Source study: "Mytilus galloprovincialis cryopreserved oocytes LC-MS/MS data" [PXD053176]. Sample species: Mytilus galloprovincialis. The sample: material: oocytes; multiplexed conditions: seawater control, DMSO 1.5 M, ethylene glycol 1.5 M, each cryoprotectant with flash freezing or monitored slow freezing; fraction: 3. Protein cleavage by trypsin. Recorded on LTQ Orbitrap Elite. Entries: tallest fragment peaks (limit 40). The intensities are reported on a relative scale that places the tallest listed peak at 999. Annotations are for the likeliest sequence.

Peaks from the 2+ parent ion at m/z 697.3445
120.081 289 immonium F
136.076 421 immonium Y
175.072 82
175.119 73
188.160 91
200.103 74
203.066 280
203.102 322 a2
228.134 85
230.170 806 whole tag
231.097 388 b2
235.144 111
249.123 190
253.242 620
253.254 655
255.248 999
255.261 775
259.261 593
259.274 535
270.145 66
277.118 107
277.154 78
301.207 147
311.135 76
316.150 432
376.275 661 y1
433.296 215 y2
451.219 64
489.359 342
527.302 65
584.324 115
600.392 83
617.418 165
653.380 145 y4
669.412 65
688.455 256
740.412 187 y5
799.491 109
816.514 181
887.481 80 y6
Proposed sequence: TEFEFSGYGK(tmt) (99%)
Mass error: -1.4 ppm
Backbone bonds with an ion: 6 of 9
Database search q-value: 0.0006
Stretches of unproven order: T1-E2, F3-E4, G7-Y8